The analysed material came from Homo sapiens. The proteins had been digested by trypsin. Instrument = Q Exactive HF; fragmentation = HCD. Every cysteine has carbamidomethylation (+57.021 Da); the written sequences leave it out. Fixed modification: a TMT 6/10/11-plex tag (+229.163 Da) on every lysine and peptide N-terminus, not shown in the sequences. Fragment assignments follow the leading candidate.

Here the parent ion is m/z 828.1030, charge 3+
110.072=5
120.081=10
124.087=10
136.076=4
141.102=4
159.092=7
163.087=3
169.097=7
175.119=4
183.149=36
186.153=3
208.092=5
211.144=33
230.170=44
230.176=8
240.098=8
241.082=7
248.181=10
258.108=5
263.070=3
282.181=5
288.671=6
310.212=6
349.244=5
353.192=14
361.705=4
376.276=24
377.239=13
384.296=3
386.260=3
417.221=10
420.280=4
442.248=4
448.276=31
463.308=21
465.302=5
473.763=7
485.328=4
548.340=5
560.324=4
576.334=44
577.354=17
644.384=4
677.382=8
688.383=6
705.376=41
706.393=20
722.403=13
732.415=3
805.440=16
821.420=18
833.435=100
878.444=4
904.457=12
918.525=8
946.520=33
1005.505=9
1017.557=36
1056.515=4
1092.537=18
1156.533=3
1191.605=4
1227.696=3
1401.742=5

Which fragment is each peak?
imm. F (120.081); internal-AP-CO (141.102); internal-AP (169.097); internal-PL-CO (183.149); internal-PL (211.144); intact tag (230.170); internal-QE-H2O (240.098); internal-QE (258.108); internal-M(ox)D (263.070); internal-IAP (282.181); internal-PLV (310.212); a1 (349.244); y1 (376.276); b1 (377.239); a2 (420.280); b2 (448.276); y2 (463.308); a3 (548.340); y3-NH3 (560.324); b3 (576.334); y3 (577.354); a4 (677.382); y4-H2O (688.383); b4 (705.376); y4 (706.393); a5 (805.440); y5 (821.420); b5 (833.435); y6-CH4SO (904.457); a6 (918.525); b6 (946.520); y7-CH4SO (1005.505); b7 (1017.557); y8-CH4SO (1092.537); y8 (1156.533); y9-CH4SO (1191.605); b9 (1227.696); y11-CH4SO (1401.742)

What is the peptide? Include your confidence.
  FAQEQIAPLVSTM(ox)DENSK, probability 99%

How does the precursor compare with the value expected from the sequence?
The computed m/z is 828.1015; the error is therefore +1.8 ppm.

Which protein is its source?
Short/branched chain specific acyl-CoA dehydrogenase, mitochondrial (ACADSB, P45954), residues 71 to 88.

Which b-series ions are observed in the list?
b1, b2, b3, b4, b5, b6, b7 and b9.

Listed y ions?
y1, y2, y3, y4, y5 and y8.